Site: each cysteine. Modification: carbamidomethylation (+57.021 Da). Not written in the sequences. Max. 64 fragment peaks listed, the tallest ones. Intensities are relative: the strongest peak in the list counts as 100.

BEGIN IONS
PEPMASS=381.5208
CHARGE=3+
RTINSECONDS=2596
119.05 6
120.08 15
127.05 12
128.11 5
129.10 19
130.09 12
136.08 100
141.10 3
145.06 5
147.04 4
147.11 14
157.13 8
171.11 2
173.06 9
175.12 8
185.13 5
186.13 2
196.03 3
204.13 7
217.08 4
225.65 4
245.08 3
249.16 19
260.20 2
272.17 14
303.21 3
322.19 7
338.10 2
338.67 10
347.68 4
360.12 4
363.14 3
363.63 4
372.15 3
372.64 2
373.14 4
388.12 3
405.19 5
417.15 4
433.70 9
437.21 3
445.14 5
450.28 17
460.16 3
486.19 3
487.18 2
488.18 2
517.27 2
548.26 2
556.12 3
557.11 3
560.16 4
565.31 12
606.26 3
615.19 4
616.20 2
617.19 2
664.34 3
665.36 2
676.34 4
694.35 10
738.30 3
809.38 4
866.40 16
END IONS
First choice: YIGDEDFRK
Conf.: 99%
Mods: none
Mass error: +0.2 ppm
Intensity explained: 64%
Bond coverage: 7 of 8
Organism: Bombyx mori
Fragment matches: immonium F = 120.08, y1-H2O = 129.10, y1-NH3 = 130.09, immonium Y = 136.08, int GD-CO = 145.06, y1 = 147.11, int IG = 171.11, int GD = 173.06, int DE-CO = 217.08, y3(2+) = 225.65, int DE = 245.08, a2 = 249.16, y2 = 303.21, y5-H2O(2+) = 338.67, y5(2+) = 347.68, y6(2+) = 405.19, y7(2+) = 433.70, y3 = 450.28, y4 = 565.31, y5-H2O = 676.34, y5 = 694.35, y6 = 809.38, y7 = 866.40

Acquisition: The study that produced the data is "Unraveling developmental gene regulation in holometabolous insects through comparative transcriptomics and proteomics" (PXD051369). Species: Bombyx mori. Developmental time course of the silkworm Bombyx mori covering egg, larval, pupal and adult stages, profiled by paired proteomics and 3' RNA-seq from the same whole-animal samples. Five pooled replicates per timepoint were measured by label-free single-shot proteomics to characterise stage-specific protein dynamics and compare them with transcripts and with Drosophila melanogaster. Recorded for this sample: material: whole animal; time: egg, freshly laid (white); stage: egg. Enzyme used for proteolysis: trypsin. Mass spectrometer: Orbitrap Exploris 480. Fragmentation method: HCD.